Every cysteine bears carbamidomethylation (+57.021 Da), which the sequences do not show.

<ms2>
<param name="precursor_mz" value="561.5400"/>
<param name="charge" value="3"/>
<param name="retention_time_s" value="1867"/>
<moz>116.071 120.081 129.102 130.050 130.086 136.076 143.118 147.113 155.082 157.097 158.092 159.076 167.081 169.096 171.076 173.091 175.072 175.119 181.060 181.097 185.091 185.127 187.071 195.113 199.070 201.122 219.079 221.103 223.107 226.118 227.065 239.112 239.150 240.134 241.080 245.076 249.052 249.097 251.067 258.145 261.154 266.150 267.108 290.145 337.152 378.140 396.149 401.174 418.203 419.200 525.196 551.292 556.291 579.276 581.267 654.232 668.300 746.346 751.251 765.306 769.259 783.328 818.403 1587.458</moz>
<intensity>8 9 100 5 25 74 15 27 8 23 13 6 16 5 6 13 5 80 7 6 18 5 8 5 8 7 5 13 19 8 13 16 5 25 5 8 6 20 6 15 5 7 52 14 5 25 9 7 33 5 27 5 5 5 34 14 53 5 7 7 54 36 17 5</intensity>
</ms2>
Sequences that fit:
- HEEEEDMDSYQDR, 90%
Chemical formula: C66H95N19O31S
Mass error: -10.7 ppm
Matched intensity: 54%
Source protein: Kinesin-like protein KIF13B (KIF13B, Q9NQT8)
Species: Homo sapiens
Measured neutral mass: 1681.598 Da
Stretches of unproven order: H1-E2
Fragment assignments: 136.076 -> immonium Y | 158.092 -> y1-NH3 | 175.119 -> y1 | 227.065 -> internal-ED-H2O | 239.112 -> a2 | 245.076 -> internal-ED | 249.097 -> b2-H2O | 267.108 -> b2 | 290.145 -> y2 | 378.140 -> b3-H2O | 396.149 -> b3 | 401.174 -> y3-NH3 | 418.203 -> y3 | 525.196 -> b4 | 581.267 -> y4 | 654.232 -> b5 | 668.300 -> y5 | 751.251 -> b6-H2O | 765.306 -> y6-H2O | 769.259 -> b6 | 783.328 -> y6

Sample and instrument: Sample organism: Homo sapiens. Sample conditions: material: colon mucosa biopsy (sigmoid); clinical group: ulcerative colitis (non-inflamed tissue); method: nanoLC C18, Q Exactive Plus, positive DDA, label-free. Ions fragmented via HCD.